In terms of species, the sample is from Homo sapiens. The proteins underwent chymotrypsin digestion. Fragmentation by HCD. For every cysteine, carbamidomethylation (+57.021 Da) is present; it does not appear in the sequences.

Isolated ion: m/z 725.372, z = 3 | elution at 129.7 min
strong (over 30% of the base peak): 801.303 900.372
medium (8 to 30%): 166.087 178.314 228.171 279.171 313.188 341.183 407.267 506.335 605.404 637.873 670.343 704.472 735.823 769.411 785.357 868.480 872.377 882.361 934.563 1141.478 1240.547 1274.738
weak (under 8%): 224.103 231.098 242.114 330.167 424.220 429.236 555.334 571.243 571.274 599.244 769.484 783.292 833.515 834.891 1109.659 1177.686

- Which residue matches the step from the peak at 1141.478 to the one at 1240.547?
  A gap of 99.069 fits valine (V), residue mass 99.068.

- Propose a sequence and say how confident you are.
    ASHTSDSDVPSGVTEVVVKLF: 99%

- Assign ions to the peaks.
  166.087: y1
279.171: y2
407.267: y3
506.335: y4
605.404: y5
704.472: y6
833.515: y7
934.563: y8
1177.686: y11
1274.738: y12
637.873: y12++
599.244: b6
801.303: b8
900.372: b9
1141.478: b12
571.243: b12++
1240.547: b13
735.823: b15++
785.357: b16++
834.891: b17++
783.292: b8-H2O
882.361: b9-H2O
872.377: a9
224.103: int. PSG-H2O
228.171: int. VK
231.098: int. TE
242.114: int. PSG
330.167: int. VTE
341.183: int. VPSG
429.236: int. VTEV
571.274: int. PSGVTE

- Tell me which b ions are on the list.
  b6, b8, b9, b12, b13, b15, b16 and b17.

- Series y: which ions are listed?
  y1, y2, y3, y4, y5, y6, y7, y8, y11 and y12.